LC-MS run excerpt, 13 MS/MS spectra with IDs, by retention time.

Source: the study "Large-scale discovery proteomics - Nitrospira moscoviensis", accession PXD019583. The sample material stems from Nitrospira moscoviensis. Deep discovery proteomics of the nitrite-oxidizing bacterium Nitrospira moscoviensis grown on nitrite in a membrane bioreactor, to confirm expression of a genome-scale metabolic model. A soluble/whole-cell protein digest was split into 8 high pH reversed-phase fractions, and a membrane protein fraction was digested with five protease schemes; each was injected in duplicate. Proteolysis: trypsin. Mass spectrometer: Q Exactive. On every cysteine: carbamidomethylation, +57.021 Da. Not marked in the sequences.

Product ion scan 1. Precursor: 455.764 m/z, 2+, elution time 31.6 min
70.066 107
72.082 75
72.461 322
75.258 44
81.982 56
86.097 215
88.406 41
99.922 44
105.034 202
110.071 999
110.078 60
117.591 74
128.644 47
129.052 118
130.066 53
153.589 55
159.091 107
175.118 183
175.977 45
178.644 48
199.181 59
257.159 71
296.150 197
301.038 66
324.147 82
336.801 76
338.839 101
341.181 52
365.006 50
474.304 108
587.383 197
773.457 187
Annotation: y1 +R 175.118 | y4 +TVV 474.304 | y5 +I 587.383 | y6 +W 773.457 | b2 +HW 324.147 | y2-17 257.159 | a2 296.150 | immonium V 72.082 | immonium L/I 86.097 | immonium H 110.071 | immonium W 159.091
Proposed sequence: HWITVVR
Assignment confidence: 98%
Share of listed intensity explained: 58%
Bond coverage: 4 of 6

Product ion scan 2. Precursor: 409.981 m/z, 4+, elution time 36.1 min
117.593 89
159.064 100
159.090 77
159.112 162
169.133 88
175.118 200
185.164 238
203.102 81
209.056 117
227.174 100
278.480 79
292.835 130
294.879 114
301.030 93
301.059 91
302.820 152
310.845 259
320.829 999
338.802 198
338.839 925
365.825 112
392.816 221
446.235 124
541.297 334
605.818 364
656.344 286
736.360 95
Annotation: y1 +R 175.118 | y4 +PSS 446.235 | y10^2+ 541.297 | y11^2+ +E 605.818 | y12^2+ +T 656.344 | a2 185.164
Proposed sequence: VLLTEASAHLRPSSR
Assignment confidence: 90%
Share of listed intensity explained: 27%
Bond coverage: 5 of 14

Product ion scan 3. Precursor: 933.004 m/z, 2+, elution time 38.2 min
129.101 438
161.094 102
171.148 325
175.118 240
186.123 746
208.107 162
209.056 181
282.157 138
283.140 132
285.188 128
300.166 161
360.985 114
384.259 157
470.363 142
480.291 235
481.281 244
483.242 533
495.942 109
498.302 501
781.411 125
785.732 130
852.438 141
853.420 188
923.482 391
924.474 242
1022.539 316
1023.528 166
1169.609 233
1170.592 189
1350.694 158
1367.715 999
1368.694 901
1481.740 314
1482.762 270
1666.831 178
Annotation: y1 +R 175.118 | y4 +GNH 483.242 | y7 +ALN 781.411 | y8 +A 852.438 | y9 +A 923.482 | y10 +V 1022.539 | y11 +F 1169.609 | y13 +PT 1367.715 | y14 +N 1481.740 | b4 384.259 | b5 +N 498.302 | y13-17 1350.694 | b5-18 480.291 | b5-17 481.281 | a2 171.148 | internal GK 186.123 | internal GKN 300.166
Proposed sequence: VVGKNPTFVAAALNGNHR
Assignment confidence: 99%
Share of listed intensity explained: 60%
Bond coverage: 9 of 17

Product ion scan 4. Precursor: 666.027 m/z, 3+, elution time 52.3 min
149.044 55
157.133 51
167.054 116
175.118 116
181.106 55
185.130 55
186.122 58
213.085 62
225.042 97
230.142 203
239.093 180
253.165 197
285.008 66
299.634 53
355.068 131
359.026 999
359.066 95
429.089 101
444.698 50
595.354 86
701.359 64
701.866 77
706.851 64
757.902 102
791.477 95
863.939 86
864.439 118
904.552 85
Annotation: y1 +R 175.118 | y3^2+ +QR 230.142 | y12^2+ 701.359 | y13^2+ +L 757.902 | y15^2+ +PD 863.939 | b5 595.354 | b7 +PV 791.477 | b8 +I 904.552 | b2-17 253.165 | y12^2+ isotope 701.866 | y15^2+ isotope 864.439
Proposed sequence: LRPDLPVILCTGSDQRR
Assignment confidence: 90%
Share of listed intensity explained: 35%
Bond coverage: 7 of 16

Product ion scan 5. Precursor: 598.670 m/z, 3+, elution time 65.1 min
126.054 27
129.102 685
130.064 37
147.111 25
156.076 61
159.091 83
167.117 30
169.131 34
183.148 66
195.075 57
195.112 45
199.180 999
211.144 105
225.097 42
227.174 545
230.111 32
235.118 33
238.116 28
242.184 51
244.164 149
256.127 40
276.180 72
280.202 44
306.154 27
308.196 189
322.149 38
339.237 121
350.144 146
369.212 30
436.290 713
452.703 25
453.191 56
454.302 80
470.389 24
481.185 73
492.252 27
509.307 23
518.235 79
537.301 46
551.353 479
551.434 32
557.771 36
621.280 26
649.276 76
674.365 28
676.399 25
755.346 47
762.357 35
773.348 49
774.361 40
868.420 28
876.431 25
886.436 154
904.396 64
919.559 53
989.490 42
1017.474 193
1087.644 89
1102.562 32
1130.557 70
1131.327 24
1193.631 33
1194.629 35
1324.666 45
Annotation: y2 +KP 244.164 | y4 +PL 454.302 | y5 +P 551.353 | y5^2+ 276.180 | y9 919.559 | y11 +PA 1087.644 | b2 +LL 227.174 | b11 1130.557 | y3-18 339.237 | y4-18 436.290 | a2 199.180 | a11 1102.562 | internal APS-18 238.116 | internal APS 256.127 | internal HPA 306.154 | internal LPP 308.196 | internal PDH 350.144 | internal PSAL 369.212 | internal MPDH 481.185 | internal PDHPA 518.235 | internal PAPSAL 537.301
Proposed sequence: LLMPDHPAPSALPPLKP
Assignment confidence: 90%
Share of listed intensity explained: 60%
Bond coverage: 7 of 16

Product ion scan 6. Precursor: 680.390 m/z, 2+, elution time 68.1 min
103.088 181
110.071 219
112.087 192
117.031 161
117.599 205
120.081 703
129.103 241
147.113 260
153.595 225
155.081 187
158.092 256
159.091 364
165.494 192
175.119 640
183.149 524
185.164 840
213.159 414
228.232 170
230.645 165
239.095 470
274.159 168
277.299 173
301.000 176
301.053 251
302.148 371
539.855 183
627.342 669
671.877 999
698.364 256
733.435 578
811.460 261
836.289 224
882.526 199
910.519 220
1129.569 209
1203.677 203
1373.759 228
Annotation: y1 +R 175.119 | y7 733.435 | y11 1203.677 | b5 627.342 | b7 +AI 811.460 | b8 +V 910.519 | y1-17 158.092 | p-17^2+ 671.877 | immonium R-17 112.087 | immonium F 120.081
Proposed sequence: RLIEDAIVAFGR
Assignment confidence: 90%
Share of listed intensity explained: 39%
Bond coverage: 5 of 11

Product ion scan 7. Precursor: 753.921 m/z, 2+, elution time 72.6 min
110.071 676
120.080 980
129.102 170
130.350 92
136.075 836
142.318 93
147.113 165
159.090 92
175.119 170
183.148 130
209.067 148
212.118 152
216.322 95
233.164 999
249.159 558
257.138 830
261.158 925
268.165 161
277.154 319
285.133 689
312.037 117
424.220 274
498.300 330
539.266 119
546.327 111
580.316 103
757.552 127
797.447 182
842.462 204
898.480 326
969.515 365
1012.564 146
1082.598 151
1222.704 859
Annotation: y1 +K 147.113 | y4 +HTI 498.300 | y7 +LAD 797.447 | b2 +FL 261.158 | b3 +Y 424.220 | y1-18 129.102 | a2 233.164 | internal LY-28 249.159 | internal LY 277.154 | immonium H 110.071 | immonium F 120.080 | immonium Y 136.075
Proposed sequence: FLYLATLADHTIK selected as M+1
Assignment confidence: 90%
Share of listed intensity explained: 55%
Bond coverage: 5 of 12

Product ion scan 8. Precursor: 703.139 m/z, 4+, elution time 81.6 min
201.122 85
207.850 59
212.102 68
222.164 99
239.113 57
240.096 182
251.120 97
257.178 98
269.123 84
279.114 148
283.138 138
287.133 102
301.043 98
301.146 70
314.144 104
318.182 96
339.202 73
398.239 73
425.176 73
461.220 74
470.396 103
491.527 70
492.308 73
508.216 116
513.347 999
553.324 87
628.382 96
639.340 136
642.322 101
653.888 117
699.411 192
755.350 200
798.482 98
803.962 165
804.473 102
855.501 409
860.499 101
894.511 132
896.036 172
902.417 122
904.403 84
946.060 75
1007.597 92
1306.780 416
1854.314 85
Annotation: y4 513.347 | y4^2+ 257.178 | y5 +D 628.382 | y6 +A 699.411 | y7 +V 798.482 | y8 +G 855.501 | y13 1306.780 | y13^2+ 653.888 | y16^2+ +DGK 803.962 | y17^2+ +I 860.499 | y18^2+ +A 896.036 | y26^3+ 894.511 | b3 +QQG 314.144 | b6 +QTV 642.322 | b2-18 239.113 | b2-17 240.096 | b4-17 425.176 | b7-18 755.350 | b8-18 902.417 | internal TV 201.122 | internal MF-28 251.120 | internal GQT-18 269.123 | internal MF 279.114 | internal GQT 287.133 | internal FVA 318.182 | internal PAGL 339.202
Proposed sequence: QQGQTVMFVAIDGKPAGLLGVADPIKR
Assignment confidence: 90%
Share of listed intensity explained: 73%
Bond coverage: 12 of 26

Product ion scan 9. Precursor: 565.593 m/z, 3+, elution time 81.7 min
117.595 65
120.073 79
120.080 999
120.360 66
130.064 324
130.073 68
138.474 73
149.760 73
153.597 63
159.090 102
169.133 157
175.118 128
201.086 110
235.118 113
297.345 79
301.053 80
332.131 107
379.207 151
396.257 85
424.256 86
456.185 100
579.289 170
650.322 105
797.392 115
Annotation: y1 +R 175.118 | y3 +FG 379.207 | y5 +AE 579.289 | y6 +A 650.322 | y7 +F 797.392 | b2 +HP 235.118 | b3-18 332.131 | internal AE 201.086 | immonium F 120.080 | immonium W 159.090
Proposed sequence: HPDWNFTFAAEFGR
Assignment confidence: 90%
Share of listed intensity explained: 60%
Bond coverage: 6 of 13

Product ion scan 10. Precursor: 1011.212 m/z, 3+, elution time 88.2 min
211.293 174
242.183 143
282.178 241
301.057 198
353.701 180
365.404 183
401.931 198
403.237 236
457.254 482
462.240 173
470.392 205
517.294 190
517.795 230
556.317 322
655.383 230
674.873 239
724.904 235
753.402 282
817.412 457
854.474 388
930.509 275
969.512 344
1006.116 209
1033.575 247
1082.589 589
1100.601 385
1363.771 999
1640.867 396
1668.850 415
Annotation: y5 457.254 | y6 +V 556.317 | y7 +V 655.383 | y9 +AQ 854.474 | y10 +D 969.512 | y11 +L 1082.589 | y14 +PAL 1363.771 | b6^2+ 353.701 | b7^2+ +V 403.237 | b9 +LD 1033.575 | b9^2+ 517.294 | b14^2+ 724.904 | b15^2+ +G 753.402 | b16 +Y 1668.850 | a16 1640.867 | internal PAL 282.178 | b9^2+ isotope 517.795
Proposed sequence: LREGLHVLDLGSGTGYPALLDAQVVGPAGR
Assignment confidence: 90%
Share of listed intensity explained: 68%
Bond coverage: 12 of 29

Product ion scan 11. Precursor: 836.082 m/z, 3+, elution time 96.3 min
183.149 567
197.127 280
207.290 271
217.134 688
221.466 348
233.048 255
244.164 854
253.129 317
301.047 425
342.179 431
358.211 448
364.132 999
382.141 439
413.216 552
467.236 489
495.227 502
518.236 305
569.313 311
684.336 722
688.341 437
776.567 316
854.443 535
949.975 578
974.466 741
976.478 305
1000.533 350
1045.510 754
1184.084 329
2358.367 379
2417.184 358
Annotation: y2 +PK 244.164 | y3 +N 358.211 | y4 +C 518.236 | y6 +GL 688.341 | y9 +GTQ 974.466 | y10 +A 1045.510 | y19^2+ 949.975 | b3 +YSM 382.141 | b4 +I 495.227 | b3-18 364.132 | internal PPF 342.179 | internal PPFA 413.216
Proposed sequence: YSMIIPPFAGVDAVAGTQGLCNPK
Assignment confidence: 90%
Share of listed intensity explained: 49%
Bond coverage: 9 of 23

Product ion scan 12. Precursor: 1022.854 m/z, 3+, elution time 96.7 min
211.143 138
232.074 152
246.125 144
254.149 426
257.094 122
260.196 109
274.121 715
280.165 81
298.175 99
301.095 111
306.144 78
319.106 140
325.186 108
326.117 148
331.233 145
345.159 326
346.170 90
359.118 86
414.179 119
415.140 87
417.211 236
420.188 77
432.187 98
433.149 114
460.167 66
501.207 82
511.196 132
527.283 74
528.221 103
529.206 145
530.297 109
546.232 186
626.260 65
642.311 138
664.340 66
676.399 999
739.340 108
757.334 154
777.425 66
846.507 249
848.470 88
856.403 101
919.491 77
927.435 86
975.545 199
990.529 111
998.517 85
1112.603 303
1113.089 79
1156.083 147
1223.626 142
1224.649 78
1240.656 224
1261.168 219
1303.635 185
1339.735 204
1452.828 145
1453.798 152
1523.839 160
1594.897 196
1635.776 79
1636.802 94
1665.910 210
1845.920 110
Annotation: y2 +IK 260.196 | y3 +A 331.233 | y6 +PTF 676.399 | y8 +GI 846.507 | y9 +E 975.545 | y10 +H 1112.603 | y11 +Q 1240.656 | y12 +V 1339.735 | y13 +L 1452.828 | y14 +A 1523.839 | y15 +A 1594.897 | y16 +A 1665.910 | y22^2+ 1156.083 | y24^2+ +PL 1261.168 | b2 +LC 274.121 | b3 +A 345.159 | b4 +S 432.187 | b5 +N 546.232 | y11-17 1223.626 | b4-18 414.179 | b5-18 528.221 | b5-17 529.206 | b6-17 626.260 | b7-17 739.340 | b9-17 927.435 | a2 246.125 | internal PL 211.143 | internal CA 232.074 | internal PLS-18 280.165 | internal PLS 298.175 | internal CAS-18 301.095 | internal CAS 319.106 | internal NPL 325.186 | internal QDD 359.118 | internal PTFA 417.211 | internal CASN 433.149 | internal TQDD 460.167 | internal PLSTQ 527.283 | internal PTFAI 530.297
Proposed sequence: LCASNPLSTQDDVAAALVQHEGIPTFAIK
Assignment confidence: 99%
Share of listed intensity explained: 71%
Bond coverage: 17 of 28

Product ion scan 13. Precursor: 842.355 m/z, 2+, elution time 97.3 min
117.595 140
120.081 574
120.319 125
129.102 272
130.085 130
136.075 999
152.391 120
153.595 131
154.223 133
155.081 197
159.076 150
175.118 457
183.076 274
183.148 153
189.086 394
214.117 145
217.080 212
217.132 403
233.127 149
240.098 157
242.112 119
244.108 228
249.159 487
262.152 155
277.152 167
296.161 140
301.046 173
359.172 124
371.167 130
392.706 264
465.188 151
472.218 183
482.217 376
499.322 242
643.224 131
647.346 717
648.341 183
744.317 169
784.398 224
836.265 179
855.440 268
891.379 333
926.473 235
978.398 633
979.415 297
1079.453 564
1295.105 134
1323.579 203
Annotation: y1 +R 175.118 | y3 +FC 482.217 | y5 +FD 744.317 | y6 +F 891.379 | y7 +S 978.398 | y8 +T 1079.453 | y10 +PF 1323.579 | b2 +SE 217.080 | y3-17 465.188 | a2 189.086 | internal SGP 242.112 | immonium F 120.081
Proposed sequence: SESGPFTSFFDFCR
Assignment confidence: 99%
Share of listed intensity explained: 33%
Bond coverage: 8 of 13